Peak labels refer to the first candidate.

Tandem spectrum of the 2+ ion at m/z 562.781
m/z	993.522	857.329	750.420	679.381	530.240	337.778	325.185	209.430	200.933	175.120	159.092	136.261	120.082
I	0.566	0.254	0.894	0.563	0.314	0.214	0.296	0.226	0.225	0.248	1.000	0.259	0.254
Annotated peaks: [(175.120, "y1"), (679.381, "y5"), (750.420, "y6"), (993.522, "y8"), (159.092, "immonium W")]
Proposed sequence: MGWAEYLVR, confident, 99%
Chemical formula: C52H77N13O13S | Calculated monoisotopic mass: 1123.5485 Da | Matched intensity: 62% | Bond coverage: 4 of 8 | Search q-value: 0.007 | Protein: DNA, SC011 (AO090011000131, Q2U185) | Position in protein: 121-129 | Protein's organism: Aspergillus oryzae

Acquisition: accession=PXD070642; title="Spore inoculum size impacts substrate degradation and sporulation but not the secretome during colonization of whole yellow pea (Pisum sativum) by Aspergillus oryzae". Species in the dataset: Lathyrus oleraceus and Aspergillus oryzae RIB40. Sample conditions: material: aqueous extract of colonized pea; time: 7 days; medium: whole yellow pea (solid-state fermentation). Digest: trypsin. Instrument of acquisition: Orbitrap Exploris 480.